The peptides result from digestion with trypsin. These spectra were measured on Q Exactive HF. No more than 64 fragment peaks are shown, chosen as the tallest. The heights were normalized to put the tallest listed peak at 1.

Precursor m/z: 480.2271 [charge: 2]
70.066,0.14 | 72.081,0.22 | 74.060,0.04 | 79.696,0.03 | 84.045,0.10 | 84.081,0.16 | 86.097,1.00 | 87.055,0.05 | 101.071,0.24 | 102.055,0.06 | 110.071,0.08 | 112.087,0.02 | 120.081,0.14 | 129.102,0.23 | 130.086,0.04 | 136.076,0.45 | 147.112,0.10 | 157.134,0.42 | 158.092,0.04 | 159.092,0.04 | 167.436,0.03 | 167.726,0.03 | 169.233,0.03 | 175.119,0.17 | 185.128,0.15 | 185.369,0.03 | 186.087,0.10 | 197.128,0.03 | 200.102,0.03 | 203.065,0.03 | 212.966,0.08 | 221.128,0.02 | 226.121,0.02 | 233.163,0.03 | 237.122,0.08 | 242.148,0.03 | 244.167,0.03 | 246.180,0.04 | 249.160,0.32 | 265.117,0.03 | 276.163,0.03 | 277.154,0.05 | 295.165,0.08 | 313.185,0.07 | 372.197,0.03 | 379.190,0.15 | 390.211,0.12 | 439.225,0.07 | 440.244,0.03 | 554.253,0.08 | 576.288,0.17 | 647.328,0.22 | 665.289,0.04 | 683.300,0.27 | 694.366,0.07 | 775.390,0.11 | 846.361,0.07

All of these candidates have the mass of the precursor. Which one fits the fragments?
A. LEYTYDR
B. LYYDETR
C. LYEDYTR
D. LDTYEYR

Option: C; peptide: LYEDYTR.

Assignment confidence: 99%
Marked peaks:
86.097 immonium L/I
136.076 immonium Y
249.160 a2
683.300 y5
175.119 y1
84.045 immonium E-H2O
554.253 y4
439.225 y3
846.361 y6
102.055 immonium E
277.154 b2
158.092 y1-NH3
74.060 immonium T
665.289 y5-H2O
276.163 y2
112.087 immonium R-NH3